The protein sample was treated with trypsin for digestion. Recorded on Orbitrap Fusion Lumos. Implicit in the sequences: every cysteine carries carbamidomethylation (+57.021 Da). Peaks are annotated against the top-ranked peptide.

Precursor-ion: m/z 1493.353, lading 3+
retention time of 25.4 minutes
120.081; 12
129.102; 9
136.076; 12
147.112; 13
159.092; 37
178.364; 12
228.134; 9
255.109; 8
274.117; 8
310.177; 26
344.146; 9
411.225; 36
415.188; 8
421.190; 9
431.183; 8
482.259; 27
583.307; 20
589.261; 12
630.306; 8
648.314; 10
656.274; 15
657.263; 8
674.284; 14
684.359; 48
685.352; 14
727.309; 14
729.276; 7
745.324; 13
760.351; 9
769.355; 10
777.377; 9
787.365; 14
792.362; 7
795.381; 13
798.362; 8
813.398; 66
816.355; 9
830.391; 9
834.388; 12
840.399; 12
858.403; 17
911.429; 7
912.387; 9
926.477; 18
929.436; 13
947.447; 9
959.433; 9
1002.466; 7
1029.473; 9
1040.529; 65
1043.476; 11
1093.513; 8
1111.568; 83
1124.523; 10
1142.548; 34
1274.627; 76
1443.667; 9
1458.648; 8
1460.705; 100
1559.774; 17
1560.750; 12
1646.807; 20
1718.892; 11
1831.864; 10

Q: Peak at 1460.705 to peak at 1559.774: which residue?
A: The residue matching the gap of 99.069 is valine (V), residue mass 99.068.

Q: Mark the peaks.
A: 147.112 -> y1+ +K; 310.177 -> y2+ +Y; 411.225 -> y3+ +T; 482.259 -> y4+ +A; 583.307 -> y5+ +T; 684.359 -> y6+ +T; 813.398 -> y7+ +E; 926.477 -> y8+ +I; 1040.529 -> y9+ +N; 1111.568 -> y10+ +A; 1274.627 -> y11+ +Y; 1460.705 -> y12+ +W; 1559.774 -> y13+ +V; 1646.807 -> y14+ +S; 1831.864 -> y16+ +NA; 344.146 -> b3+ +LDD; 431.183 -> b4+ +S; 674.284 -> b6+ +WG; 787.365 -> b7+ +L; 858.403 -> b8+ +A; 929.436 -> b9+ +A; 1043.476 -> b10+ +N; 1142.548 -> b11+ +V; 129.102 -> y1-H2O+; 795.381 -> y7-H2O+; 656.274 -> b6-H2O+; 769.355 -> b7-H2O+; 840.399 -> b8-H2O+; 911.429 -> b9-H2O+; 1124.523 -> b11-H2O+; 1443.667 -> b14-H2O+; 228.134 -> int LN; 274.117 -> int SW; 421.190 -> int SWF; 120.081 -> imm F; 136.076 -> imm Y; 159.092 -> imm W

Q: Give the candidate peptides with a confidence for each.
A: LDDSWGLAANVGFDYM[+15.9949]LNDSWFLNASVWYANIETTATYK (prob. 98%)